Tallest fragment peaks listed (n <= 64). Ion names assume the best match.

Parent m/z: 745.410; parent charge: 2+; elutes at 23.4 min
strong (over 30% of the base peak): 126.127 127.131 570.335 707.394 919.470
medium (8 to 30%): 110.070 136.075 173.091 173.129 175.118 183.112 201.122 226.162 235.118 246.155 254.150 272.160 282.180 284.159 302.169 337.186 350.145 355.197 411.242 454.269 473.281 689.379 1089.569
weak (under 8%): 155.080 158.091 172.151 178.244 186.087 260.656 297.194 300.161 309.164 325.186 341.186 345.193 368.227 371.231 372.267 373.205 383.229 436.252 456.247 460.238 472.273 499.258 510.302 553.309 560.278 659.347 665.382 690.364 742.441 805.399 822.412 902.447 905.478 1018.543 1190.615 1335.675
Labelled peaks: immonium H 110.070, int PG 155.080, y1-NH3 158.091, int TA 173.091, a2 173.129, y1 175.118, b2-H2O 183.112, b2 201.122, int HP 235.118, y2 246.155, int PGV 254.150, int VTA 272.160, b3-H2O 282.180, int TVT-H2O 284.159, y3-NH3 300.161, int TVT 302.169, int PGVA 325.186, int PDH 350.145, int TVTA 373.205, b4-H2O 383.229, b5-H2O 454.269, y9++ 460.238, b5 472.273, y5 473.281, y6-NH3 553.309, y6 570.335, y7-NH3 690.364, y7 707.394, y8-NH3 805.399, y8 822.412, y9-NH3 902.447, y9 919.470, y10 1018.543, y11 1089.569, y12 1190.615
Possible sequences:
1. VTVTAVPDHPGVAAR: 99%
Molecular formula: C65H108N20O20 | Species: Actinosynnema pretiosum | Neutral mass: 1488.805 Da | Residues the ladder does not order: V1-T2, G11-A13

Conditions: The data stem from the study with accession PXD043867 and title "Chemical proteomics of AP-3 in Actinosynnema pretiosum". Biological source: Actinosynnema pretiosum. Experimental condition: strain: ATCC 31280; material: mycelium cell lysate; genotype: wild type; extract: photoaffinity probe pull-down, streptavidin enrichment; tmt mix: dead-YNE control probe (126) and QG-YNE AP-3 probe (127). Cleavage enzyme: trypsin. The fragmentation method was HCD, and the measurements were made on Orbitrap Fusion Lumos.